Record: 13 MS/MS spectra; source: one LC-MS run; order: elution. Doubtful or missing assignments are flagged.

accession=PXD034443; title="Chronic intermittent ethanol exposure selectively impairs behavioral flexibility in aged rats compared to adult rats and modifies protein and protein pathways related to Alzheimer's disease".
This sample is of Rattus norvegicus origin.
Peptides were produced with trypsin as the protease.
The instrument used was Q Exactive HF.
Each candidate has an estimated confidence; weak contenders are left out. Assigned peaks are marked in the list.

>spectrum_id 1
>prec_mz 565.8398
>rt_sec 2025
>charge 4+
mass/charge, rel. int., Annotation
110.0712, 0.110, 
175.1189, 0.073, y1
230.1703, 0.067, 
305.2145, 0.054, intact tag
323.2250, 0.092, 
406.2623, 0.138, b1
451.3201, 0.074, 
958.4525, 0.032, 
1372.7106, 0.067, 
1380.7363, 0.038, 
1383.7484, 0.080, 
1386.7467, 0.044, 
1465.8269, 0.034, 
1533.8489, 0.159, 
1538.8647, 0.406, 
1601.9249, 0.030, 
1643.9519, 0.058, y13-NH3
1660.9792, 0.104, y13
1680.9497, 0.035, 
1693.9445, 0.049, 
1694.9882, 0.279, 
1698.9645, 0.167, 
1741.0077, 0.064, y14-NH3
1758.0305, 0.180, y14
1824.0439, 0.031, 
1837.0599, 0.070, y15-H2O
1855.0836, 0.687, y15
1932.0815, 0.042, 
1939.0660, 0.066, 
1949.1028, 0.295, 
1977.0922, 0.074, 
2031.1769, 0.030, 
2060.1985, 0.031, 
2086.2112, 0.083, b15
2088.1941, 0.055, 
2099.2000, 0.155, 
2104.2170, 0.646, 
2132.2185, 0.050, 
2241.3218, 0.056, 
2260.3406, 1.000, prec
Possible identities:
#1 (+304.21)-TPPPSQGK(+304.21)GR(+14.02)GLSLSR: very low
Measured neutral mass: 2259.330 Da

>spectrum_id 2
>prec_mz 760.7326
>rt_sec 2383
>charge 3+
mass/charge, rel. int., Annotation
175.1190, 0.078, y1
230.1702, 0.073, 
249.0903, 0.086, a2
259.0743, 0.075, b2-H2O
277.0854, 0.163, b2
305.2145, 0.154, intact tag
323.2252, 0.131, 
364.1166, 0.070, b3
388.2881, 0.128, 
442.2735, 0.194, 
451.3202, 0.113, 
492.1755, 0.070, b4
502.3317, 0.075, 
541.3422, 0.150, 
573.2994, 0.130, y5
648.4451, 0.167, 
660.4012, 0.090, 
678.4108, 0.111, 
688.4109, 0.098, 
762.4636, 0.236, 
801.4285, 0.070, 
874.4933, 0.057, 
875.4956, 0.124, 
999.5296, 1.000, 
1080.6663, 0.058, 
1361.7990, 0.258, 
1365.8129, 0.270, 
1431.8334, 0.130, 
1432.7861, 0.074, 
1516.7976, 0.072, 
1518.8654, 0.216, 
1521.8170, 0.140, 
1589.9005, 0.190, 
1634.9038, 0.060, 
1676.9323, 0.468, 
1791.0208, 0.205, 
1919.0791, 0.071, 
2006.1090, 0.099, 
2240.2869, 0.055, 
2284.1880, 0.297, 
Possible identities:
#1 M(+15.99)ESQLSASK(+304.21)PTGGLPETAR: high
Cleavages seen: 5 of 18 | Measured neutral mass: 2279.176 Da

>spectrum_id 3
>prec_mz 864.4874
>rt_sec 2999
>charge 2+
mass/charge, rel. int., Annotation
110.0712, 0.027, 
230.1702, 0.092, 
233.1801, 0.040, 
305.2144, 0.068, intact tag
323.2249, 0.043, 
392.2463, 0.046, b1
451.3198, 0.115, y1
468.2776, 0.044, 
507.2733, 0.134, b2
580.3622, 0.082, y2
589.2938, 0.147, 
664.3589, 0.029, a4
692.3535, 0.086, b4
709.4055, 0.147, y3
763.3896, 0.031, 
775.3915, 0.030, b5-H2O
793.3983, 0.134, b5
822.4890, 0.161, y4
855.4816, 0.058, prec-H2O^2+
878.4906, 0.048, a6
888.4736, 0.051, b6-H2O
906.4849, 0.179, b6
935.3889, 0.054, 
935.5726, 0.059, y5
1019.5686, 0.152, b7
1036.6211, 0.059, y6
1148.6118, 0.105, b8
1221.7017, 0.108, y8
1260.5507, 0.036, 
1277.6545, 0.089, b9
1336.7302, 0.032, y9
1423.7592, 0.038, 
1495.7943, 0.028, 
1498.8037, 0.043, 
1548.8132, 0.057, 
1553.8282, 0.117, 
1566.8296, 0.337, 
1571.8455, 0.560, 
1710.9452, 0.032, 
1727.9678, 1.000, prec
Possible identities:
#1 (+304.21)-SN(+0.98)GQTIIEEK(+304.21): very high
Cleavages seen: 8 of 9 | Measured neutral mass: 1726.960 Da

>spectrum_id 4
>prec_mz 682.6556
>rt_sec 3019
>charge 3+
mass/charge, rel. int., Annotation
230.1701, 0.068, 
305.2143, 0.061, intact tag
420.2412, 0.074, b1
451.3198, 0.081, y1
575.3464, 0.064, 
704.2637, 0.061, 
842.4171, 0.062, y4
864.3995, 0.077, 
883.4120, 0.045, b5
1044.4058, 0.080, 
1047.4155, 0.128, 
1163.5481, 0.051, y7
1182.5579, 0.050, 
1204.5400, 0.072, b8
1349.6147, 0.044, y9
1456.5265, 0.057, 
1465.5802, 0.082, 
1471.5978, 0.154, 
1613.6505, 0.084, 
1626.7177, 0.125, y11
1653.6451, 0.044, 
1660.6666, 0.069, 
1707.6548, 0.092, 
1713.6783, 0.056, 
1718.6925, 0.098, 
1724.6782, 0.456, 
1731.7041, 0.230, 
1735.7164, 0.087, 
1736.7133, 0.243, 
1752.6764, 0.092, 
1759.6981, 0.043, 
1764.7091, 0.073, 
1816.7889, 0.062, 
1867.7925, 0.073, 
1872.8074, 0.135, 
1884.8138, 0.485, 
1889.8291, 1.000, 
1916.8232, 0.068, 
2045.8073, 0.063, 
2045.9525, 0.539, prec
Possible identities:
#1 (+304.21)-DNYGELADC(+57.02)C(+57.02)AK(+304.21) with a sodium ion in place of a proton (+21.982 Da) (unlocalised): low
Measured neutral mass: 2044.945 Da

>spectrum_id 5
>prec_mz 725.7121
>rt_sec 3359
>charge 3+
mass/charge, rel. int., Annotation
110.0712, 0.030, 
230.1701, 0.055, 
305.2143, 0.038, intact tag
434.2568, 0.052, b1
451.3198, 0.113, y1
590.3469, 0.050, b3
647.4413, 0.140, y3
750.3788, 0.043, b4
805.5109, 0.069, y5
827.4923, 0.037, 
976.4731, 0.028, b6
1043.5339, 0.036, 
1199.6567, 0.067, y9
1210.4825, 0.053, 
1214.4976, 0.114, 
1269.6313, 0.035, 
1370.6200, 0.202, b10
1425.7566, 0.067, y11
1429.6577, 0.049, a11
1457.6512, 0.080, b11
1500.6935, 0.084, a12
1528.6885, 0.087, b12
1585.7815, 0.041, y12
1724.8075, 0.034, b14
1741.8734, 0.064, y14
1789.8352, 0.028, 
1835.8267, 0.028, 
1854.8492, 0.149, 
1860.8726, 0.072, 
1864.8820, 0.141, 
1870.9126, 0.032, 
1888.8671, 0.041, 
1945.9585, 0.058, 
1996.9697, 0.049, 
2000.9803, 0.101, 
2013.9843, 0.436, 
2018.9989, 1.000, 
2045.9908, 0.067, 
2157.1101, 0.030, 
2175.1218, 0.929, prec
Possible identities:
#1 (+304.21)-EGVC(+57.02)PEGSIDSAPVK(+304.21) with a sodium ion in place of a proton (+21.982 Da); the site is not settled: high
Measured neutral mass: 2174.114 Da

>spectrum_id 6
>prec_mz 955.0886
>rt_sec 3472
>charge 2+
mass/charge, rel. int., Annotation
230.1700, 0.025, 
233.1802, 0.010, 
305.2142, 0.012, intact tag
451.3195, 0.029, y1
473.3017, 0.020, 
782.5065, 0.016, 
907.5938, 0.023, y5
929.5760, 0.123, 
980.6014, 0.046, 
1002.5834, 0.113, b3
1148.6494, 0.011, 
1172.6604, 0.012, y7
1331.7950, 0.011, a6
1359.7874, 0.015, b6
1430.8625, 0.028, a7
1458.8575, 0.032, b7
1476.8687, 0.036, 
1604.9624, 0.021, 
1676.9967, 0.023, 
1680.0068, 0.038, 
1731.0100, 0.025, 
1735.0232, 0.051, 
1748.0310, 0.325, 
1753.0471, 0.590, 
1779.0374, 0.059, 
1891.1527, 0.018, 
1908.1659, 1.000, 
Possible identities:
#1 (+304.21)-K(+304.21)QDFPLVK(+304.21), carrying a sodium ion in place of a proton (+21.982 Da) at an undetermined site: low
Measured neutral mass: 1908.163 Da

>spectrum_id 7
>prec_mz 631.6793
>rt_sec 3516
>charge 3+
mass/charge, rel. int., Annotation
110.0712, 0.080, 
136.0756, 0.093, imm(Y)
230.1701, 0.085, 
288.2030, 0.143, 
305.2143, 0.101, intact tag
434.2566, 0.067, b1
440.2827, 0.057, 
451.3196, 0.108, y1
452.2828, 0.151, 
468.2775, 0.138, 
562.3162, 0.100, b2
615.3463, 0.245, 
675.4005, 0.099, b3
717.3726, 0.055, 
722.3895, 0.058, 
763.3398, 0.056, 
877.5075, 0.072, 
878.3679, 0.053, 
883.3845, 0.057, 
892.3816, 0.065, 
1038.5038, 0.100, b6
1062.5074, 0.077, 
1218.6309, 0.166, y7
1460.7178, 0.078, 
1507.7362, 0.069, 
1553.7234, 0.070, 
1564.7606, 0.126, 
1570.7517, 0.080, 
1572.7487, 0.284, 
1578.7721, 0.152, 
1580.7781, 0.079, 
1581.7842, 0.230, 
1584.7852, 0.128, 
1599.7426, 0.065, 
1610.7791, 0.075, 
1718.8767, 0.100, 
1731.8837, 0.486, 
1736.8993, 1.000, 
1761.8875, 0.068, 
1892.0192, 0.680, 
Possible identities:
#1 (+304.21)-EQIPEDQLYK(+304.21) with a sodium ion in place of a proton (+21.982 Da) (unlocalised): low
Measured neutral mass: 1892.016 Da

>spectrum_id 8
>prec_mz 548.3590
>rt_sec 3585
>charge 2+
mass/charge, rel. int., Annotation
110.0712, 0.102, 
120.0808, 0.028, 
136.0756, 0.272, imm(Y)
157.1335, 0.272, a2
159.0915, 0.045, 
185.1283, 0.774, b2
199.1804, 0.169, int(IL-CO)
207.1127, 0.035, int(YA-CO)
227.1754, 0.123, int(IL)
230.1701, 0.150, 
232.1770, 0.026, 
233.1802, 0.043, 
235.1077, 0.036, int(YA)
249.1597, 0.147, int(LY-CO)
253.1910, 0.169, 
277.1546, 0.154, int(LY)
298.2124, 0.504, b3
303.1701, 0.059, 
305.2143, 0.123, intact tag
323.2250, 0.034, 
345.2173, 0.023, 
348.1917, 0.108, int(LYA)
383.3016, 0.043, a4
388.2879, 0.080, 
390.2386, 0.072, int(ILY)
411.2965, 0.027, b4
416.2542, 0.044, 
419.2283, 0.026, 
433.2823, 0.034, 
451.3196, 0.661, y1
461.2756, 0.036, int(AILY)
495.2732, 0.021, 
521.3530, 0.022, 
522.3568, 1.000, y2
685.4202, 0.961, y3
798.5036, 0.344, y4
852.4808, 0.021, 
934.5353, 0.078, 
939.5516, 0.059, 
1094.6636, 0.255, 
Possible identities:
#1 LAILYAK(+304.21): very high
Cleavages seen: 5 of 6 | Measured neutral mass: 1094.703 Da

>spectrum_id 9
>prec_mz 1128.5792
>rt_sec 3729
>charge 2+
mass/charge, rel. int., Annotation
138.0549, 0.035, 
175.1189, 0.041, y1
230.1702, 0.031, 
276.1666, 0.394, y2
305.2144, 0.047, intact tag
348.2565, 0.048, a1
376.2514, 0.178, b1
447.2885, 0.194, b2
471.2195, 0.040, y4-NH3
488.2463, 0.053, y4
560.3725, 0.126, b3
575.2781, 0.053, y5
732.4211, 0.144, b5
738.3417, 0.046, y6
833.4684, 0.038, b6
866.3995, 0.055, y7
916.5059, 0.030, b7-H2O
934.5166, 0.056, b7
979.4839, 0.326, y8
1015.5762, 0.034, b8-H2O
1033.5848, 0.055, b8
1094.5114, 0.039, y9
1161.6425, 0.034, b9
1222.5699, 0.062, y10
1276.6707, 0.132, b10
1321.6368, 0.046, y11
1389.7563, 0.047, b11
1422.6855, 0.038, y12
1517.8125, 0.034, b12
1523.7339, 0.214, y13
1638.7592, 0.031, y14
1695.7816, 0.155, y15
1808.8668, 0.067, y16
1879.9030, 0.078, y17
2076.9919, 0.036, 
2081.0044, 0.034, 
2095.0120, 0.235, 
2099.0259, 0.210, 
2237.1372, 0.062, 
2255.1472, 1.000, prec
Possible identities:
#1 (+304.21)-AAIGDTTVQDIQYSPDTR isolated at M+1: very high
Cleavages seen: 16 of 17 | Measured neutral mass: 2255.144 Da (M+1 peak)

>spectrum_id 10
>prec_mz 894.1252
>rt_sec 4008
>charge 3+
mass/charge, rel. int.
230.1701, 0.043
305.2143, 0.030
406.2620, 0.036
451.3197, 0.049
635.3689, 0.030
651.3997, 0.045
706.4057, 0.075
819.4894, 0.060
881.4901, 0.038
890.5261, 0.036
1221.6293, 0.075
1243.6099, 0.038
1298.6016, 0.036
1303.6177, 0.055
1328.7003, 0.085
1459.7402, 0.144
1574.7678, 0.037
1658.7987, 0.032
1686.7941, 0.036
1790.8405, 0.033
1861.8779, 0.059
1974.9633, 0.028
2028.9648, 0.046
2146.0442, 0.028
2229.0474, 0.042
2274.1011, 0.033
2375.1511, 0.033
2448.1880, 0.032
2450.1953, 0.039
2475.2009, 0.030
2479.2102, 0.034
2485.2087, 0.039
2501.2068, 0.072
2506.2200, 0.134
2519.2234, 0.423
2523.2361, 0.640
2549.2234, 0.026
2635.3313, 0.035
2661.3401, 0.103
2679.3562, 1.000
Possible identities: no confident match
Measured neutral mass: 2679.354 Da

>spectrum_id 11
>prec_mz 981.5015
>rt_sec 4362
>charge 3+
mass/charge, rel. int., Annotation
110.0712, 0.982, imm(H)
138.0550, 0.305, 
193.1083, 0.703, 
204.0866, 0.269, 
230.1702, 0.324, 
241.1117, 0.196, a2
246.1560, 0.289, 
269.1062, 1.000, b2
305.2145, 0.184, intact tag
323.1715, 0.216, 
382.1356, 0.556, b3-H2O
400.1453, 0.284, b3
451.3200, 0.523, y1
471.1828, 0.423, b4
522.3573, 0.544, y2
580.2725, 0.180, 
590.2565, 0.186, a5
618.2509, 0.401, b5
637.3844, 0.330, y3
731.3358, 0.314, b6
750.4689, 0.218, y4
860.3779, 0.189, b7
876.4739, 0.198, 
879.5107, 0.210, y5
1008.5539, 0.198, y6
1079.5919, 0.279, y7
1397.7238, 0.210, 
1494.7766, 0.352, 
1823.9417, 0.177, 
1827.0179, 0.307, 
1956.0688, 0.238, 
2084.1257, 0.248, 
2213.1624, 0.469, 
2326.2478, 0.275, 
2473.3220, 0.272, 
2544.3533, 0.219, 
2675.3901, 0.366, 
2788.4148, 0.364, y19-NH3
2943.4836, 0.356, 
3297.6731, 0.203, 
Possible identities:
#1 HMMAFIEQEANEK(+304.21)AEEIDAK(+304.21): very high
Cleavages seen: 13 of 19 | Measured neutral mass: 2941.483 Da

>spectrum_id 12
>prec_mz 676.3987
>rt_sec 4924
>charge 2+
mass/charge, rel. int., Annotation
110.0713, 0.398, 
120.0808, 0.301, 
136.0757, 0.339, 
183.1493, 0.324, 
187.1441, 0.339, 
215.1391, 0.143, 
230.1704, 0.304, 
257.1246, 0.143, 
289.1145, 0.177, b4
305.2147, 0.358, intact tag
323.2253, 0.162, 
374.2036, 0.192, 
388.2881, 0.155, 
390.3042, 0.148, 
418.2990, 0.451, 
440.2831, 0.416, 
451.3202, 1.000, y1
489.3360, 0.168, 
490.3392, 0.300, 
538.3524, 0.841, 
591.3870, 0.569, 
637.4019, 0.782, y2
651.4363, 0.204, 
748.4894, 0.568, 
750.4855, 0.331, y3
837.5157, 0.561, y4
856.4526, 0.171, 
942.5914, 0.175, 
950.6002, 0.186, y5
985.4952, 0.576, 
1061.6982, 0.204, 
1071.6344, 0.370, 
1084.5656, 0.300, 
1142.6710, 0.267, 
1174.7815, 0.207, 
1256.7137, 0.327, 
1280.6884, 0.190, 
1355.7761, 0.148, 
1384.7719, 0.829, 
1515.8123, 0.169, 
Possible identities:
#1 SSGGLLSLWK(+304.21): very high
Cleavages seen: 6 of 9 | Measured neutral mass: 1350.783 Da

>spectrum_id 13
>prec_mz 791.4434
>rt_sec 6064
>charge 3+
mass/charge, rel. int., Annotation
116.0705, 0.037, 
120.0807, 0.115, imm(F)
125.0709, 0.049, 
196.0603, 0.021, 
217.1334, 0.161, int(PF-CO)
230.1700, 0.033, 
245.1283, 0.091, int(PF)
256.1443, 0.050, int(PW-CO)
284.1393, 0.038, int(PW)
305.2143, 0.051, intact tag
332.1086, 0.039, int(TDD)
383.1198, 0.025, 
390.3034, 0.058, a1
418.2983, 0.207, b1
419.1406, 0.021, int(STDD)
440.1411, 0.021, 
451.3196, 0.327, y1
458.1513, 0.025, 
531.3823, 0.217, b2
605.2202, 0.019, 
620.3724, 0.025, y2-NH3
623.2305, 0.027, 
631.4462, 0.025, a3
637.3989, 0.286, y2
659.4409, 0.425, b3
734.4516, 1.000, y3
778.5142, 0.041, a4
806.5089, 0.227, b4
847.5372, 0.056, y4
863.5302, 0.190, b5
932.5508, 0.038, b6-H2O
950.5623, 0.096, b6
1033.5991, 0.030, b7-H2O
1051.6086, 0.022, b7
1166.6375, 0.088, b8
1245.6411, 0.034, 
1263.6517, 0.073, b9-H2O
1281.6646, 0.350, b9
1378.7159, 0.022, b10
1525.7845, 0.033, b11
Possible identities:
#1 (+304.21)-IIQFGSTDDPFLPWK(+304.21): very high
Cleavages seen: 14 of 14 | Measured neutral mass: 2371.308 Da